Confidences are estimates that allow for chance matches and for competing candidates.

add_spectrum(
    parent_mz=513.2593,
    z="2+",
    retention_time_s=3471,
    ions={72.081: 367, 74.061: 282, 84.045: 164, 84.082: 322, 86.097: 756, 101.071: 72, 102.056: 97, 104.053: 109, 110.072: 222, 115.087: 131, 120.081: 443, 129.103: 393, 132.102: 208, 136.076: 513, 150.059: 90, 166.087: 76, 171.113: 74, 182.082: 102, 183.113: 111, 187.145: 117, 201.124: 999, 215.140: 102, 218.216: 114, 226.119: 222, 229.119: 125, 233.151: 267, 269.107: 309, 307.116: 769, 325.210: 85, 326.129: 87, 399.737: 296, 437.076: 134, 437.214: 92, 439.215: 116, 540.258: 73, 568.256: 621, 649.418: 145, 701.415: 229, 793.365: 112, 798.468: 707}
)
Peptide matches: {"MHGLEPQTI": 0.99}
Calculated monoisotopic mass: 1024.5012 Da; Precursor error: +2.8 ppm; Protein match: Eukaryotic translation initiation factor 5B (EIF5B, O60841); Position in protein: 730-738; Species: Homo sapiens; Precursor neutral mass: 1024.504 Da; Residues the ladder does not order: M1-H2, P6-Q7
Peak assignments:
* 74.061 = Imm-T
* 84.045 = Imm-E-18
* 86.097 = Imm-L/I
* 101.071 = Imm-Q
* 102.056 = Imm-E
* 104.053 = Imm-M
* 110.072 = Imm-H
* 132.102 = y1
* 215.140 = y2-18
* 233.151 = y2
* 269.107 = b2
* 326.129 = b3
* 437.214 = internal HGLE
* 439.215 = b4
* 540.258 = a5
* 568.256 = b5
* 793.365 = b7

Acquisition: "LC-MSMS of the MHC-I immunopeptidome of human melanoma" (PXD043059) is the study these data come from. Biological source: Homo sapiens. The sample: extract: MHC class I immunoprecipitated peptides. Measurement was carried out with no protease digestion. The mass spectrometer used for acquisition was orbitrap.